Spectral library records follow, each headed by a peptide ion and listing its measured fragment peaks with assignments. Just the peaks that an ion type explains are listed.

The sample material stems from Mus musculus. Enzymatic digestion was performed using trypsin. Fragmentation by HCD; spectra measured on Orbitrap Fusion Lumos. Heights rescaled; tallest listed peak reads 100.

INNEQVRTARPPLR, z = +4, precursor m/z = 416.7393
175.1189 9 y1
211.1078 2 b2-NH3
228.1344 2 b2
241.6583 2 y4 2+
355.2270 2 y6 2+
398.5795 6 y10 3+
405.7510 3 y7 2+
441.5938 4 y11 3+
475.2898 2 y8-NH3 2+
479.6078 32 y12 3+
482.3089 9 y4
517.6222 100 y13 3+
524.8225 4 y9-NH3 2+
588.8521 6 y10-NH3 2+
653.3743 5 y11-NH3 2+
680.3599 2 b12-NH3 2+
688.8730 3 b12 2+
ID confidence: 0.99